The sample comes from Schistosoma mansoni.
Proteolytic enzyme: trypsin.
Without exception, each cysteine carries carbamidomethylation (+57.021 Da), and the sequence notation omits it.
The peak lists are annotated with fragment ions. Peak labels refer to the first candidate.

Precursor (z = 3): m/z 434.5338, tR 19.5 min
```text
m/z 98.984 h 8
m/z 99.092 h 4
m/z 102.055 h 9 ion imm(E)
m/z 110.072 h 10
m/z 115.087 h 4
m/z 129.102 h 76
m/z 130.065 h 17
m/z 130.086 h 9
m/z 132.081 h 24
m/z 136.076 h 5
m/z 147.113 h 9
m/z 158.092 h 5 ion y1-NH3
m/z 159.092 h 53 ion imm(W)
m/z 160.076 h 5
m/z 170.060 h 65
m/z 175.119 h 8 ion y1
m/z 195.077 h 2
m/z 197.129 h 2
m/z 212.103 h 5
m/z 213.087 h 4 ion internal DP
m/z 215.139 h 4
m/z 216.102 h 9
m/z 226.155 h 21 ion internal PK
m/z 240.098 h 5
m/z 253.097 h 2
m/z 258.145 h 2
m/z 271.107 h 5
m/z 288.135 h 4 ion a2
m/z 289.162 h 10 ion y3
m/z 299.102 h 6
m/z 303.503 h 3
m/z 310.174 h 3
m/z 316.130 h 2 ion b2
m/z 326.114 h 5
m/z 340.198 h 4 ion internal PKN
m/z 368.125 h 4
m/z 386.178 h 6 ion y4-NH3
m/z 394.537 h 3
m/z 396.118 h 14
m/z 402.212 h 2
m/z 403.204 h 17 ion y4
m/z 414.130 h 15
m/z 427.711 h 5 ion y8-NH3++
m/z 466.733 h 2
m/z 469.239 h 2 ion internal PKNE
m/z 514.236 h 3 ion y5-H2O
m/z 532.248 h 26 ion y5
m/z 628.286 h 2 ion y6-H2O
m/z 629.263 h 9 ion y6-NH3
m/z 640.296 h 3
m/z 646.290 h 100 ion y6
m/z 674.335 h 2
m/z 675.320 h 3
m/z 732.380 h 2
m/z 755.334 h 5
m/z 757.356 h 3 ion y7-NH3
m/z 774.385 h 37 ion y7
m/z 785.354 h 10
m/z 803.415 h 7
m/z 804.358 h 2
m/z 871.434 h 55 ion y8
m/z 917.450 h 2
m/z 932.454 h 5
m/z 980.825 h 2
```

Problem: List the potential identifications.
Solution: WEDPKNENGGR
Probability correct: 99%
Not ruled out: none

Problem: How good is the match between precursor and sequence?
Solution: The error is 0.0 ppm, given a calculated m/z of 434.5338.